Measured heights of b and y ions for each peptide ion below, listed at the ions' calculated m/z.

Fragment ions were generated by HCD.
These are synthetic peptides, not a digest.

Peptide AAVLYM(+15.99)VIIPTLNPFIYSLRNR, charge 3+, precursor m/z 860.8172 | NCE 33
- m/z=143.081 | I=35 | ann=b2
- m/z=175.119 | I=97 | ann=y1
- m/z=242.150 | I=365 | ann=b3
- m/z=355.234 | I=109 | ann=b4
- m/z=518.297 | I=43 | ann=b5
- m/z=583.327 | I=37 | ann=y9^2
- m/z=665.333 | I=91 | ann=b6
- m/z=747.415 | I=40 | ann=y12^2
- m/z=764.401 | I=50 | ann=b7
- m/z=795.941 | I=999 | ann=y13^2
- m/z=852.483 | I=442 | ann=y14^2
- m/z=909.025 | I=584 | ann=y15^2
- m/z=958.559 | I=350 | ann=y16^2
- m/z=1032.077 | I=194 | ann=y17^2
- m/z=1068.595 | I=38 | ann=y8
- m/z=1113.609 | I=155 | ann=y18^2
- m/z=1165.648 | I=52 | ann=y9
- m/z=1170.151 | I=41 | ann=y19^2
- m/z=1590.875 | I=66 | ann=y13

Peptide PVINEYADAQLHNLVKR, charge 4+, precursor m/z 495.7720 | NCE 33
- m/z=175.119 | I=251 | ann=y1
- m/z=197.128 | I=217 | ann=b2
- m/z=303.214 | I=71 | ann=y2
- m/z=310.213 | I=153 | ann=b3
- m/z=315.208 | I=55 | ann=y5^2
- m/z=360.221 | I=35 | ann=y9^3
- m/z=383.738 | I=163 | ann=y6^2
- m/z=398.563 | I=29 | ann=y10^3
- m/z=402.282 | I=73 | ann=y3
- m/z=422.242 | I=29 | ann=y11^3
- m/z=424.255 | I=241 | ann=b4
- m/z=440.280 | I=158 | ann=y7^2
- m/z=504.309 | I=103 | ann=y8^2
- m/z=515.366 | I=74 | ann=y4
- m/z=539.828 | I=470 | ann=y9^2
- m/z=553.298 | I=808 | ann=b5
- m/z=597.341 | I=839 | ann=y10^2
- m/z=629.409 | I=249 | ann=y5
- m/z=632.860 | I=999 | ann=y11^2
- m/z=714.391 | I=77 | ann=y12^2
- m/z=716.361 | I=110 | ann=b6
- m/z=766.468 | I=371 | ann=y6
- m/z=879.552 | I=168 | ann=y7
- m/z=892.476 | I=33 | ann=y15^2

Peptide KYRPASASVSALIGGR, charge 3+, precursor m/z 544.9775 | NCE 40
- m/z=175.119 | I=591 | ann=y1
- m/z=232.140 | I=56 | ann=y2
- m/z=258.169 | I=14 | ann=y5^2
- m/z=273.163 | I=21 | ann=b4^2
- m/z=289.162 | I=631 | ann=y3
- m/z=292.166 | I=17 | ann=b2
- m/z=352.198 | I=51 | ann=b6^2
- m/z=387.716 | I=79 | ann=b7^2
- m/z=402.246 | I=771 | ann=y4
- m/z=431.233 | I=179 | ann=b8^2
- m/z=448.267 | I=109 | ann=b3
- m/z=480.767 | I=37 | ann=b9^2
- m/z=515.330 | I=519 | ann=y5
- m/z=524.283 | I=35 | ann=b10^2
- m/z=545.319 | I=65 | ann=b4
- m/z=559.801 | I=20 | ann=b11^2
- m/z=586.367 | I=422 | ann=y6
- m/z=616.343 | I=40 | ann=b12^2
- m/z=616.357 | I=40 | ann=b5
- m/z=671.383 | I=19 | ann=y14^2
- m/z=673.399 | I=999 | ann=y7
- m/z=772.468 | I=95 | ann=y8
- m/z=774.426 | I=124 | ann=b7
- m/z=859.500 | I=68 | ann=y9
- m/z=861.458 | I=246 | ann=b8
- m/z=960.526 | I=45 | ann=b9
- m/z=1118.595 | I=30 | ann=b11

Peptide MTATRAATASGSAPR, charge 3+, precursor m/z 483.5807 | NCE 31
- m/z=172.108 | I=7 | ann=y3^2
- m/z=175.119 | I=18 | ann=y1
- m/z=233.095 | I=106 | ann=b2
- m/z=244.135 | I=7 | ann=y5^2
- m/z=272.172 | I=47 | ann=y2
- m/z=287.651 | I=21 | ann=y6^2
- m/z=316.663 | I=6 | ann=b6^2
- m/z=343.209 | I=37 | ann=y3
- m/z=352.181 | I=9 | ann=b7^2
- m/z=402.705 | I=21 | ann=b8^2
- m/z=430.241 | I=111 | ann=y4
- m/z=487.262 | I=240 | ann=y5
- m/z=522.781 | I=22 | ann=y11^2
- m/z=561.281 | I=25 | ann=b5
- m/z=573.305 | I=117 | ann=y12^2
- m/z=574.294 | I=302 | ann=y6
- m/z=608.823 | I=885 | ann=y13^2
- m/z=632.318 | I=15 | ann=b6
- m/z=645.331 | I=99 | ann=y7
- m/z=659.347 | I=999 | ann=y14^2
- m/z=703.356 | I=64 | ann=b7
- m/z=746.379 | I=47 | ann=y8
- m/z=804.403 | I=56 | ann=b8
- m/z=817.416 | I=19 | ann=y9
- m/z=875.440 | I=49 | ann=b9
- m/z=888.453 | I=26 | ann=y10

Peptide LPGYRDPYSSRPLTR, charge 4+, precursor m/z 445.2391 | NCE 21
- m/z=175.119 | I=3 | ann=y1
- m/z=211.144 | I=24 | ann=b2
- m/z=243.655 | I=1 | ann=y4^2
- m/z=268.166 | I=1 | ann=b3
- m/z=276.167 | I=1 | ann=y2
- m/z=351.682 | I=26 | ann=b6^2
- m/z=359.533 | I=12 | ann=y9^3
- m/z=365.222 | I=2 | ann=y6^2
- m/z=400.208 | I=1 | ann=b7^2
- m/z=408.738 | I=16 | ann=y7^2
- m/z=431.551 | I=2 | ann=b11^3
- m/z=449.909 | I=2 | ann=y11^3
- m/z=481.740 | I=2 | ann=b8^2
- m/z=486.303 | I=5 | ann=y4
- m/z=490.270 | I=3 | ann=y8^2
- m/z=504.264 | I=10 | ann=y12^3
- m/z=523.271 | I=381 | ann=y13^3
- m/z=535.279 | I=1 | ann=b14^3
- m/z=538.796 | I=157 | ann=y9^2
- m/z=555.622 | I=999 | ann=y14^3
- m/z=596.309 | I=1 | ann=y10^2
- m/z=702.357 | I=2 | ann=b6

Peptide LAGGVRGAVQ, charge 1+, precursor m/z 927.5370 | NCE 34
- m/z=147.076 | I=229 | ann=y1
- m/z=185.128 | I=103 | ann=b2
- m/z=242.150 | I=90 | ann=b3
- m/z=246.145 | I=180 | ann=y2
- m/z=299.171 | I=437 | ann=b4
- m/z=374.203 | I=71 | ann=y4
- m/z=398.240 | I=313 | ann=b5
- m/z=530.305 | I=187 | ann=y5
- m/z=554.341 | I=999 | ann=b6
- m/z=611.362 | I=154 | ann=b7
- m/z=629.373 | I=82 | ann=y6
- m/z=682.399 | I=350 | ann=b8
- m/z=686.394 | I=95 | ann=y7
- m/z=743.416 | I=163 | ann=y8
- m/z=781.468 | I=904 | ann=b9
- m/z=814.453 | I=55 | ann=y9

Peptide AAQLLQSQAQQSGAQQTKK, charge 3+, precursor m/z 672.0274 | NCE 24
- m/z=143.081 | I=111 | ann=b2
- m/z=147.113 | I=25 | ann=y1
- m/z=271.140 | I=459 | ann=b3
- m/z=384.224 | I=260 | ann=b4
- m/z=497.308 | I=198 | ann=b5
- m/z=587.812 | I=51 | ann=y11^2
- m/z=651.842 | I=47 | ann=y12^2
- m/z=695.358 | I=444 | ann=y13^2
- m/z=759.387 | I=902 | ann=y14^2
- m/z=815.929 | I=999 | ann=y15^2
- m/z=847.463 | I=45 | ann=y8
- m/z=872.471 | I=788 | ann=y16^2
- m/z=936.500 | I=270 | ann=y17^2

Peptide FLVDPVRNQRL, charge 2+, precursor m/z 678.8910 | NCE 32
- m/z=261.160 | I=120 | ann=b2
- m/z=288.203 | I=10 | ann=y2
- m/z=416.262 | I=11 | ann=y3
- m/z=441.767 | I=999 | ann=y7^2
- m/z=475.255 | I=25 | ann=b4
- m/z=499.281 | I=14 | ann=y8^2
- m/z=530.305 | I=9 | ann=y4
- m/z=548.815 | I=12 | ann=y9^2
- m/z=605.357 | I=13 | ann=y10^2
- m/z=613.344 | I=31 | ann=b10^2
- m/z=882.527 | I=15 | ann=y7

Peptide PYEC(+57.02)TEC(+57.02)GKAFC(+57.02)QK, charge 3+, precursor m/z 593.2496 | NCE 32
- m/z=147.113 | I=147 | ann=y1
- m/z=261.123 | I=352 | ann=b2
- m/z=275.171 | I=90 | ann=y2
- m/z=390.166 | I=189 | ann=b3
- m/z=419.716 | I=23 | ann=y7^2
- m/z=435.202 | I=175 | ann=y3
- m/z=499.731 | I=186 | ann=y8^2
- m/z=550.197 | I=109 | ann=b4
- m/z=564.252 | I=110 | ann=y9^2
- m/z=582.270 | I=217 | ann=y4
- m/z=598.739 | I=54 | ann=b10^2
- m/z=614.776 | I=185 | ann=y10^2
- m/z=651.244 | I=54 | ann=b5
- m/z=653.308 | I=419 | ann=y5
- m/z=672.273 | I=20 | ann=b11^2
- m/z=694.791 | I=598 | ann=y11^2
- m/z=752.289 | I=16 | ann=b12^2
- m/z=759.313 | I=897 | ann=y12^2
- m/z=780.287 | I=75 | ann=b6
- m/z=781.403 | I=58 | ann=y6
- m/z=838.424 | I=232 | ann=y7
- m/z=840.844 | I=999 | ann=y13^2
- m/z=940.318 | I=15 | ann=b7
- m/z=997.339 | I=17 | ann=b8
- m/z=998.455 | I=278 | ann=y8
- m/z=1127.497 | I=106 | ann=y9
- m/z=1228.545 | I=133 | ann=y10
- m/z=1388.576 | I=54 | ann=y11

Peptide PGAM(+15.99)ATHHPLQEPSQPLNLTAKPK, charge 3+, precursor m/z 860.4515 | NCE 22
- m/z=244.166 | I=258 | ann=y2
- m/z=515.250 | I=206 | ann=b10^2
- m/z=579.280 | I=189 | ann=b11^2
- m/z=643.801 | I=999 | ann=b12^2
- m/z=647.380 | I=396 | ann=y12^2
- m/z=682.298 | I=122 | ann=b7
- m/z=692.327 | I=80 | ann=b13^2
- m/z=799.873 | I=569 | ann=b15^2
- m/z=819.357 | I=282 | ann=b8
- m/z=880.999 | I=480 | ann=y16^2
- m/z=949.528 | I=243 | ann=y17^2
- m/z=981.609 | I=308 | ann=y9
- m/z=1168.594 | I=241 | ann=b22^2
- m/z=1286.595 | I=145 | ann=b12
- m/z=1293.753 | I=360 | ann=y12

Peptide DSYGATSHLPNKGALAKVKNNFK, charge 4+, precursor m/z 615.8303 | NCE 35
- m/z=147.113 | I=395 | ann=y1
- m/z=203.066 | I=291 | ann=b2
- m/z=294.181 | I=200 | ann=y2
- m/z=408.224 | I=60 | ann=y3
- m/z=423.151 | I=59 | ann=b4
- m/z=474.785 | I=75 | ann=y8^2
- m/z=522.267 | I=206 | ann=y4
- m/z=531.327 | I=45 | ann=y9^2
- m/z=593.684 | I=133 | ann=y16^3
- m/z=595.356 | I=184 | ann=y11^2
- m/z=604.320 | I=60 | ann=b18^3
- m/z=622.695 | I=82 | ann=y17^3
- m/z=650.362 | I=353 | ann=y5
- m/z=656.378 | I=393 | ann=y18^3
- m/z=659.404 | I=116 | ann=y12^2
- m/z=680.057 | I=213 | ann=y19^3
- m/z=699.064 | I=999 | ann=y20^3
- m/z=716.425 | I=106 | ann=y13^2
- m/z=749.430 | I=318 | ann=y6
- m/z=753.418 | I=360 | ann=y21^3
- m/z=764.952 | I=999 | ann=y14^2
- m/z=821.494 | I=423 | ann=y15^2
- m/z=877.525 | I=180 | ann=y7
- m/z=890.023 | I=123 | ann=y16^2
- m/z=933.539 | I=97 | ann=y17^2
- m/z=948.562 | I=199 | ann=y8
- m/z=1061.647 | I=93 | ann=y9
- m/z=1189.705 | I=92 | ann=y11

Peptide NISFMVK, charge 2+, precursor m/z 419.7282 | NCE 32
- m/z=147.113 | I=361 | ann=y1
- m/z=228.134 | I=123 | ann=b2
- m/z=246.181 | I=440 | ann=y2
- m/z=262.649 | I=9 | ann=y4^2
- m/z=306.165 | I=14 | ann=y5^2
- m/z=315.166 | I=13 | ann=b3
- m/z=362.707 | I=8 | ann=y6^2
- m/z=377.222 | I=278 | ann=y3
- m/z=524.290 | I=172 | ann=y4
- m/z=611.322 | I=999 | ann=y5
- m/z=724.406 | I=59 | ann=y6

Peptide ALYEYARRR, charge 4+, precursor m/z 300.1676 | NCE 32
- m/z=175.119 | I=999 | ann=y1
- m/z=185.128 | I=29 | ann=b2
- m/z=241.145 | I=37 | ann=y5^3
- m/z=279.683 | I=37 | ann=y4^2
- m/z=361.214 | I=291 | ann=y5^2
- m/z=425.736 | I=396 | ann=y6^2
- m/z=507.267 | I=196 | ann=y7^2

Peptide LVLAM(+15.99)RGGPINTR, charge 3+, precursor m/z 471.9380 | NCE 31
- m/z=175.119 | I=136 | ann=y1
- m/z=213.160 | I=214 | ann=b2
- m/z=390.210 | I=39 | ann=y3
- m/z=435.749 | I=34 | ann=y8^2
- m/z=509.267 | I=57 | ann=y9^2
- m/z=544.785 | I=330 | ann=y10^2
- m/z=569.824 | I=681 | ann=b11^2
- m/z=600.346 | I=31 | ann=y5
- m/z=601.327 | I=999 | ann=y11^2
- m/z=650.861 | I=208 | ann=y12^2
- m/z=657.368 | I=28 | ann=y6
- m/z=714.389 | I=62 | ann=y7